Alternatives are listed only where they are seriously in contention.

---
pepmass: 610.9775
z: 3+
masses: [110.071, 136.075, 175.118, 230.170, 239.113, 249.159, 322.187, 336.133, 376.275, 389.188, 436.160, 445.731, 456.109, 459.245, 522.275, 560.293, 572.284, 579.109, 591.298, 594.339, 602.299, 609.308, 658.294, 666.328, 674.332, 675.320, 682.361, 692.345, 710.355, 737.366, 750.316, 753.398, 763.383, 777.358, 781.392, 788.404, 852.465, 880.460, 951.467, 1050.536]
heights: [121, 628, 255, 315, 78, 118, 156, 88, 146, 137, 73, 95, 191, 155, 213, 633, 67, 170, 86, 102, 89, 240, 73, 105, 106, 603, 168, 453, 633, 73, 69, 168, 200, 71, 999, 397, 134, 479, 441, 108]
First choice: (tmt)-YESTAVYLDTHFR
Reliability: high, 99%
Modified residues: a TMT 6/10/11-plex tag on the N-terminus
Formula: C81[13C]4H124N19[15N]O25
Matched intensity: 82%
Cleavages seen: 11 of 12
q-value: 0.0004
Source protein: NFX1-type zinc finger-containing protein 1 (Znfx1, Q8R151)
Protein positions: 355-367
Species: Mus musculus
Observed mass: 1829.911 Da
Peak assignments: Imm-H = 110.071 | Imm-Y = 136.075 | y1 = 175.118 | cleaved tag = 230.170 | internal-TH = 239.113 | y2 = 322.187 | y3 = 459.245 | b2 = 522.275 | y4 = 560.293 | b3-H2O = 591.298 | b3 = 609.308 | y5-NH3 = 658.294 | y5 = 675.320 | a4 = 682.361 | b4-H2O = 692.345 | b4 = 710.355 | a5 = 753.398 | b5-H2O = 763.383 | b5 = 781.392 | y6 = 788.404 | a6 = 852.465 | b6 = 880.460 | y7 = 951.467 | y8 = 1050.536

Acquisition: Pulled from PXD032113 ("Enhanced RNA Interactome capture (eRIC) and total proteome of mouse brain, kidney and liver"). Origin (species): Mus musculus. Ex vivo enhanced RNA interactome capture (eRIC) was used to define the RNA-bound proteomes of mouse brain, kidney and liver, comparing UV-crosslinked organ cryosections with non-crosslinked controls and with the total proteome input. Experimental condition: strain: C57BL/6J; genotype: wild type. Proteolytic enzyme: trypsin. Acquired on Orbitrap Fusion Lumos.